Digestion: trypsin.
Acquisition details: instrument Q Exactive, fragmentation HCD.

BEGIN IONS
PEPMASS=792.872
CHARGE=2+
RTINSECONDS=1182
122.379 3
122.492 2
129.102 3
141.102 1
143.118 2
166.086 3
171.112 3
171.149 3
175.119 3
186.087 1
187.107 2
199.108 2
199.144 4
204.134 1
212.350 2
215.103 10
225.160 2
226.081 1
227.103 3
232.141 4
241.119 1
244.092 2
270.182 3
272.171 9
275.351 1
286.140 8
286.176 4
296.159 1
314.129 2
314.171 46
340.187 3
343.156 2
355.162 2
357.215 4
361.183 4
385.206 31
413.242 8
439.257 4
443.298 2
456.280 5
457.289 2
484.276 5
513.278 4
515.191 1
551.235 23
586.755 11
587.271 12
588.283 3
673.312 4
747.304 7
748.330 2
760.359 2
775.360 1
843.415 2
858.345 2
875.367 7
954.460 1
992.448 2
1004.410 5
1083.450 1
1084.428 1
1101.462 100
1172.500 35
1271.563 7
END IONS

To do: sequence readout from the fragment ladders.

The precursor at m/z 792.872, charge 2+, has a neutral mass of 1583.729 Da.

y ions, from the C-terminus, starting at water plus a proton (19.018):
y1 175.119: +156.101 = R
y2 232.141: +57.022 = G
y3 361.183: +129.042 = E
y ion 747.304: +386.121 = unidentified residues
y ion 875.367: +128.063 = Q
y ion 1004.410: +129.043 = E
y ion 1101.462: +97.052 = P
y ion 1172.500: +71.038 = A
y ion 1271.563: +99.063 = V
Last y ion to whole peptide (MH+): 313.17 = unidentified residues

b series, N-terminal residue first, counted from a proton (1.007):
b2 215.103: +214.096 = a gap (could be D + V, in either order)
b3 314.171: +99.068 = V
b4 413.242: +99.071 = V
b5 484.276: +71.034 = A

Partial sequence: [214.096]VVAPEQ[386.121]EGR.

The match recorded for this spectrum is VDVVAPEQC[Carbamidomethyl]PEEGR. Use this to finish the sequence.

VD accounts for the 214.096 gap (calc. 214.095).
C[Carbamidomethyl]PE accounts for the 386.121 gap (calc. 386.126).
Total: 1583.725 Da calculated, 1583.729 Da from the precursor.

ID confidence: 0.99
Identified fragments:
  1101.462 y9
  314.171 b3
  1172.500 y10
  385.206 internal-DVVA
  551.235 y9^2
  586.755 y10^2
  215.103 b2
  413.242 b4
  875.367 y7
  747.304 y6
  1271.563 y11
  484.276 b5
  1004.410 y8
  456.280 a5
  232.141 y2
  199.144 internal-VV
  286.176 a3
  361.183 y3
  171.112 internal-VA
  171.149 internal-VV-CO
  270.182 internal-VVA
  175.119 y1
  227.103 internal-PE
  355.162 internal-PEQ
  187.107 a2
  858.345 y7-NH3
  199.108 internal-PE-CO
  143.118 internal-VA-CO
  515.191 internal-PEQC[Carbamidomethyl]
  1084.428 y9-NH3
  1083.450 y9-H2O
  296.159 b3-H2O